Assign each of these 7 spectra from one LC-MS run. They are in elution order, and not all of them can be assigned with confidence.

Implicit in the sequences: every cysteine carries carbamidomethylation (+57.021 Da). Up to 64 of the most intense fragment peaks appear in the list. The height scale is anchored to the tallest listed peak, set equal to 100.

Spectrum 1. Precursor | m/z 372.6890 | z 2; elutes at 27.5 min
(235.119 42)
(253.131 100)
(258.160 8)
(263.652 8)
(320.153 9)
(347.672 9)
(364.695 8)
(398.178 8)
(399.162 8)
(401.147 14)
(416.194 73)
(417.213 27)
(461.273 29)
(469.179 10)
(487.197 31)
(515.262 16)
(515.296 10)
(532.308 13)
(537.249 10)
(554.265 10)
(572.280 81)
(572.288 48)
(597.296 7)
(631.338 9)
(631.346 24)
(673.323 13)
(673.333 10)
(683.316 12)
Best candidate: ATGVYPH
Chance of being right: 99%
Close rivals: none close
Mods: none; Molecular formula: C34H49N9O10; Explained intensity: 54%; Protein: Internal (Core) protein (A0A6M4B765); Location: 437-443
Labelled peaks:
(235.119 42) (y2-18)
(253.131 100) (y2)
(258.160 8) (?)
(263.652 8) (?)
(320.153 9) (?)
(347.672 9) (?)
(364.695 8) (?)
(398.178 8) (?)
(399.162 8) (?)
(401.147 14) (?)
(416.194 73) (y3)
(417.213 27) (internal GVYP)
(461.273 29) (?)
(469.179 10) (?)
(487.197 31) (?)
(515.262 16) (y4)
(515.296 10) (?)
(532.308 13) (?)
(537.249 10) (?)
(554.265 10) (?)
(572.280 81) (y5)
(572.288 48) (?)
(597.296 7) (?)
(631.338 9) (?)
(631.346 24) (?)
(673.323 13) (?)
(673.333 10) (y6)
(683.316 12) (?)

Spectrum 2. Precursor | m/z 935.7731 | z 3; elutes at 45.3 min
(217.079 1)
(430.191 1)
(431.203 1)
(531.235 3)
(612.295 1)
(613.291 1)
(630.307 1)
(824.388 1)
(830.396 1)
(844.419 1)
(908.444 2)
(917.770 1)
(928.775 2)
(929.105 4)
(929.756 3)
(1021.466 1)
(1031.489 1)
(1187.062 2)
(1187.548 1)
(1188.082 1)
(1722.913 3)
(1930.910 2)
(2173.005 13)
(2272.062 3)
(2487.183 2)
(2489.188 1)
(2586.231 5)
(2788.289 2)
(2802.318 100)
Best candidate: SEVNTVNQDGALNAGHSTSGVNYQPSR at M+3
Chance of being right: 75%
Close rivals: SEVNTVN(+0.98)QDGALNAGHSTSGVNYQPSR at M+2 (10%)
A deamidated peptide is hard to tell from a heavier isotope of the unmodified one.
Labelled peaks under the best match:
(217.079 1) (b2)
(430.191 1) (b4)
(431.203 1) (?)
(531.235 3) (b5)
(612.295 1) (b6-18)
(613.291 1) (b6-17)
(630.307 1) (b6)
(824.388 1) (?)
(830.396 1) (?)
(844.419 1) (y16^2+)
(908.444 2) (y18^2+)
(917.770 1) (?)
(928.775 2) (parent-18^3+)
(929.105 4) (parent-17^3+)
(929.756 3) (?)
(1021.466 1) (y20-17^2+)
(1031.489 1) (?)
(1187.062 2) (y23^2+)
(1187.548 1) (?)
(1188.082 1) (?)
(1722.913 3) (?)
(1930.910 2) (y19)
(2173.005 13) (y21)
(2272.062 3) (y22)
(2487.183 2) (y24)
(2489.188 1) (?)
(2586.231 5) (y25)
(2788.289 2) (?)
(2802.318 100) (parent)

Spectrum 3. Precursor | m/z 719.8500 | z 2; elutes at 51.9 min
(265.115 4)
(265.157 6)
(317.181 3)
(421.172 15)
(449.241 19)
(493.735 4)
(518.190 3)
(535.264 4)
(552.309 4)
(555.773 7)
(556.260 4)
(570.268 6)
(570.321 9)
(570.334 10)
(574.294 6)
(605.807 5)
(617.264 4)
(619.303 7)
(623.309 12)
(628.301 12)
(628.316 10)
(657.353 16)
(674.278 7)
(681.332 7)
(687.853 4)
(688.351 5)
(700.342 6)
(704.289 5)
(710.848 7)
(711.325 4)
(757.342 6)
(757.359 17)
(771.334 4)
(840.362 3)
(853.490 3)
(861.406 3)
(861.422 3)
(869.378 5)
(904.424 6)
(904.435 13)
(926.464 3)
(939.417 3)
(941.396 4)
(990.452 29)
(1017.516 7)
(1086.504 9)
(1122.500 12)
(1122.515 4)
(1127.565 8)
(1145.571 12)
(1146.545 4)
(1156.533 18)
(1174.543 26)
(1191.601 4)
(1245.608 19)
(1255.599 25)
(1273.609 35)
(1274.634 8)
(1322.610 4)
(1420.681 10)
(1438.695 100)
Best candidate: TSKPGVSGM(+15.99)EPSVF
Chance of being right: 99%
Close rivals: none close
Mods: oxidation on M9; Molecular formula: C62H99N15O22S; Explained intensity: 60%; Protein: Uncharacterized protein (A0A6M4B9T0); Location: 607-620
Labelled peaks:
(265.115 4) (?)
(265.157 6) (y2)
(317.181 3) (b3)
(421.172 15) (?)
(449.241 19) (y4)
(493.735 4) (?)
(518.190 3) (?)
(535.264 4) (?)
(552.309 4) (b6-18)
(555.773 7) (?)
(556.260 4) (?)
(570.268 6) (?)
(570.321 9) (b6)
(570.334 10) (?)
(574.294 6) (?)
(605.807 5) (?)
(617.264 4) (?)
(619.303 7) (?)
(623.309 12) (?)
(628.301 12) (b13-18^2+)
(628.316 10) (?)
(657.353 16) (b7)
(674.278 7) (?)
(681.332 7) (?)
(687.853 4) (parent-64^2+)
(688.351 5) (parent-64^2+ iso1)
(700.342 6) (?)
(704.289 5) (?)
(710.848 7) (parent-18^2+)
(711.325 4) (parent-17^2+)
(757.342 6) (?)
(757.359 17) (?)
(771.334 4) (?)
(840.362 3) (?)
(853.490 3) (?)
(861.406 3) (b9)
(861.422 3) (?)
(869.378 5) (y8)
(904.424 6) (?)
(904.435 13) (y9-64)
(926.464 3) (b10-64)
(939.417 3) (?)
(941.396 4) (?)
(990.452 29) (b10)
(1017.516 7) (?)
(1086.504 9) (?)
(1122.500 12) (?)
(1122.515 4) (y11)
(1127.565 8) (?)
(1145.571 12) (?)
(1146.545 4) (a12)
(1156.533 18) (b12-18)
(1174.543 26) (b12)
(1191.601 4) (?)
(1245.608 19) (a13)
(1255.599 25) (b13-18)
(1273.609 35) (b13)
(1274.634 8) (?)
(1322.610 4) (?)
(1420.681 10) (?)
(1438.695 100) (parent)

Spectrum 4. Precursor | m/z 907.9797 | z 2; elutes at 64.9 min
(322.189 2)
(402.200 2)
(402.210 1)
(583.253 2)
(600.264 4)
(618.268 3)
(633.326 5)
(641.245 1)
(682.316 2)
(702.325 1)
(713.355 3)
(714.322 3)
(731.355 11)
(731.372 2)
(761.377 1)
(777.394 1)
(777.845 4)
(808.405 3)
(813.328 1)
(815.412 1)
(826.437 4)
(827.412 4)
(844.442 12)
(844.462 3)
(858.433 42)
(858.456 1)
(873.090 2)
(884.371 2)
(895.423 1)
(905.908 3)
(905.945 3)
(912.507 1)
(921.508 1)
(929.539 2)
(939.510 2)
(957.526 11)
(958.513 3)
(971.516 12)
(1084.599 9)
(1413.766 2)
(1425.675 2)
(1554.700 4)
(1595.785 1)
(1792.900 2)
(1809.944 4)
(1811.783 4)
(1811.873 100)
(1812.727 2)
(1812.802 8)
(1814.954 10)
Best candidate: STNVSELIIPQPGSSTGK
Chance of being right: 85%
Close rivals: none close
Mods: none; Molecular formula: C77H131N21O29; Explained intensity: 45%
Labelled peaks:
(322.189 2) (?)
(402.200 2) (b4)
(402.210 1) (?)
(583.253 2) (?)
(600.264 4) (b6-18)
(618.268 3) (b6)
(633.326 5) (y7)
(641.245 1) (?)
(682.316 2) (?)
(702.325 1) (?)
(713.355 3) (b7-18)
(714.322 3) (b7-17)
(731.355 11) (b7)
(731.372 2) (?)
(761.377 1) (y8)
(777.394 1) (?)
(777.845 4) (?)
(808.405 3) (?)
(813.328 1) (?)
(815.412 1) (?)
(826.437 4) (b8-18)
(827.412 4) (b8-17)
(844.442 12) (b8)
(844.462 3) (?)
(858.433 42) (y9)
(858.456 1) (?)
(873.090 2) (?)
(884.371 2) (?)
(895.423 1) (?)
(905.908 3) (?)
(905.945 3) (?)
(912.507 1) (?)
(921.508 1) (?)
(929.539 2) (?)
(939.510 2) (b9-18)
(957.526 11) (b9)
(958.513 3) (?)
(971.516 12) (y10)
(1084.599 9) (y11)
(1413.766 2) (y14)
(1425.675 2) (?)
(1554.700 4) (?)
(1595.785 1) (?)
(1792.900 2) (?)
(1809.944 4) (?)
(1811.783 4) (?)
(1811.873 100) (?)
(1812.727 2) (?)
(1812.802 8) (?)
(1814.954 10) (parent)

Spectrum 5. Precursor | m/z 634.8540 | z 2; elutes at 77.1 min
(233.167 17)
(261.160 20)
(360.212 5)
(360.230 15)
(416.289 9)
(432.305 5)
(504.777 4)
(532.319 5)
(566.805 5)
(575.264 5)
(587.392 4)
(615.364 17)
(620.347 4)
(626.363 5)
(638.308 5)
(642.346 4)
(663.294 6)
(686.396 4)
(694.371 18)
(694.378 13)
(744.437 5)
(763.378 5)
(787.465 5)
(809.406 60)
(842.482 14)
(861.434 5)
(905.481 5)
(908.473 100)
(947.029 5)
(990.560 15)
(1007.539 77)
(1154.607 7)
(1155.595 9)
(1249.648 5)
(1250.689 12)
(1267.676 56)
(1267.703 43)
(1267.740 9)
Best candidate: LFVVDYDGVLK at M+1
Chance of being right: 99%
Close rivals: none close
Mods: none; Molecular formula: C61H94N12O17; Explained intensity: 59%
Labelled peaks:
(233.167 17) (a2)
(261.160 20) (b2)
(360.212 5) (?)
(360.230 15) (b3)
(416.289 9) (y4)
(432.305 5) (?)
(504.777 4) (?)
(532.319 5) (?)
(566.805 5) (?)
(575.264 5) (?)
(587.392 4) (?)
(615.364 17) (?)
(620.347 4) (?)
(626.363 5) (?)
(638.308 5) (?)
(642.346 4) (?)
(663.294 6) (?)
(686.396 4) (?)
(694.371 18) (?)
(694.378 13) (y6)
(744.437 5) (?)
(763.378 5) (?)
(787.465 5) (?)
(809.406 60) (y7)
(842.482 14) (?)
(861.434 5) (?)
(905.481 5) (?)
(908.473 100) (y8)
(947.029 5) (?)
(990.560 15) (?)
(1007.539 77) (y9)
(1154.607 7) (y10)
(1155.595 9) (?)
(1249.648 5) (?)
(1250.689 12) (?)
(1267.676 56) (?)
(1267.703 43) (parent)
(1267.740 9) (?)

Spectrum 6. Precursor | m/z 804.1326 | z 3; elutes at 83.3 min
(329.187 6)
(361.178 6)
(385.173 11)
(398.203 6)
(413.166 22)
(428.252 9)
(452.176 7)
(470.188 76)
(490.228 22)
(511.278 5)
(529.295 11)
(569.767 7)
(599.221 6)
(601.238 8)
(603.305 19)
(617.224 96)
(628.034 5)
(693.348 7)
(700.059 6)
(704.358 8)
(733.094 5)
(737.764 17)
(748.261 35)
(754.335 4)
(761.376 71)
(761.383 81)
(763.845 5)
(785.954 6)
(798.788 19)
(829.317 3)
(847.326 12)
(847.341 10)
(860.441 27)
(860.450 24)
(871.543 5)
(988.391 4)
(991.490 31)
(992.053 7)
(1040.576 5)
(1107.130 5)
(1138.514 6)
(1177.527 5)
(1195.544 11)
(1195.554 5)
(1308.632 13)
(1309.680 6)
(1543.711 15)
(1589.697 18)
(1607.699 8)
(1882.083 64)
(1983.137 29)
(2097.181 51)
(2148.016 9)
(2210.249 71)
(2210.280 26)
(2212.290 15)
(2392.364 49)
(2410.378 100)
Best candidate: SILNTPTLTIRN(+0.98)DVTKLPVWK
Chance of being right: 60%
Close rivals: none close
Labelled peaks:
(329.187 6) (?)
(361.178 6) (?)
(385.173 11) (?)
(398.203 6) (?)
(413.166 22) (?)
(428.252 9) (b4)
(452.176 7) (?)
(470.188 76) (?)
(490.228 22) (?)
(511.278 5) (?)
(529.295 11) (b5)
(569.767 7) (?)
(599.221 6) (?)
(601.238 8) (?)
(603.305 19) (?)
(617.224 96) (?)
(628.034 5) (?)
(693.348 7) (?)
(700.059 6) (?)
(704.358 8) (?)
(733.094 5) (?)
(737.764 17) (?)
(748.261 35) (?)
(754.335 4) (?)
(761.376 71) (?)
(761.383 81) (?)
(763.845 5) (?)
(785.954 6) (y13^2+)
(798.788 19) (?)
(829.317 3) (?)
(847.326 12) (?)
(847.341 10) (?)
(860.441 27) (?)
(860.450 24) (?)
(871.543 5) (y7)
(988.391 4) (?)
(991.490 31) (?)
(992.053 7) (?)
(1040.576 5) (y18-17^2+)
(1107.130 5) (?)
(1138.514 6) (?)
(1177.527 5) (?)
(1195.544 11) (?)
(1195.554 5) (?)
(1308.632 13) (?)
(1309.680 6) (?)
(1543.711 15) (?)
(1589.697 18) (?)
(1607.699 8) (?)
(1882.083 64) (b17)
(1983.137 29) (y17)
(2097.181 51) (y18)
(2148.016 9) (?)
(2210.249 71) (y19)
(2210.280 26) (?)
(2212.290 15) (?)
(2392.364 49) (?)
(2410.378 100) (parent)

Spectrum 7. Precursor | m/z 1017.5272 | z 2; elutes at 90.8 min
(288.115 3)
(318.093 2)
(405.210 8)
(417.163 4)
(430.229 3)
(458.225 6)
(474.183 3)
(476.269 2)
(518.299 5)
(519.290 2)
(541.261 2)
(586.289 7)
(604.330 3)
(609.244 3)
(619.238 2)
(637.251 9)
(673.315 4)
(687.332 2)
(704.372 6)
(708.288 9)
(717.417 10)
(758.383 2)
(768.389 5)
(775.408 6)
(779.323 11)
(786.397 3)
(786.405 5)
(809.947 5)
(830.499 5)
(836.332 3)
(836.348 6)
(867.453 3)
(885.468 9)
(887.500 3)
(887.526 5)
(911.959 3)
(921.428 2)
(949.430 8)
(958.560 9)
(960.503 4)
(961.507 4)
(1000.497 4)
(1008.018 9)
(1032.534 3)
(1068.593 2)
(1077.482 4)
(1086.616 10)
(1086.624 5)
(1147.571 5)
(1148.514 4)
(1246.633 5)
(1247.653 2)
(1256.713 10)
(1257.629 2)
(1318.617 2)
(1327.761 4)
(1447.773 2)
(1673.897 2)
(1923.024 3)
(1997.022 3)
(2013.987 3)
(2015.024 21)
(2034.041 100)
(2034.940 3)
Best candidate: ATGEVQSLVDASVAWIGNSK at M+2
Chance of being right: 99%
Close rivals: none close
Mods: none; Molecular formula: C88H142N24O31; Explained intensity: 25%
Labelled peaks:
(288.115 3) (?)
(318.093 2) (?)
(405.210 8) (y4)
(417.163 4) (?)
(430.229 3) (a5)
(458.225 6) (b5)
(474.183 3) (?)
(476.269 2) (?)
(518.299 5) (y5)
(519.290 2) (?)
(541.261 2) (?)
(586.289 7) (b6)
(604.330 3) (?)
(609.244 3) (?)
(619.238 2) (?)
(637.251 9) (?)
(673.315 4) (b7)
(687.332 2) (?)
(704.372 6) (y6)
(708.288 9) (?)
(717.417 10) (?)
(758.383 2) (y7-17)
(768.389 5) (b8-18)
(775.408 6) (y7)
(779.323 11) (?)
(786.397 3) (b8)
(786.405 5) (?)
(809.947 5) (?)
(830.499 5) (?)
(836.332 3) (?)
(836.348 6) (?)
(867.453 3) (b9-18)
(885.468 9) (b9)
(887.500 3) (?)
(887.526 5) (?)
(911.959 3) (?)
(921.428 2) (?)
(949.430 8) (?)
(958.560 9) (?)
(960.503 4) (?)
(961.507 4) (y9)
(1000.497 4) (b10)
(1008.018 9) (parent-17^2+)
(1032.534 3) (y10)
(1068.593 2) (?)
(1077.482 4) (?)
(1086.616 10) (?)
(1086.624 5) (?)
(1147.571 5) (y11)
(1148.514 4) (?)
(1246.633 5) (y12)
(1247.653 2) (?)
(1256.713 10) (?)
(1257.629 2) (b13)
(1318.617 2) (?)
(1327.761 4) (?)
(1447.773 2) (?)
(1673.897 2) (y16)
(1923.024 3) (?)
(1997.022 3) (?)
(2013.987 3) (?)
(2015.024 21) (?)
(2034.041 100) (?)
(2034.940 3) (?)

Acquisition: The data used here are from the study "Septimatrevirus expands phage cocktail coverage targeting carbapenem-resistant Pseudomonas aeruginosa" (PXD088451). Septimatrevirus and Pbunavirus phages were isolated and characterized for host range against carbapenem-resistant Pseudomonas aeruginosa, cytotoxicity and cocktail stability. Proteomics was used to characterize a purified phage preparation (virion proteins); a single run is deposited. Proteins extracted in SDT buffer at 95°C, FASP digestion with trypsin, peptides extracted with formic acid/acetonitrile into PEG-preloaded vials; nanoLC (RSLC, 2-column, 108 min) DDA on timsTOF HT. Proteolysis: trypsin. MS instrument: timsTOF HT.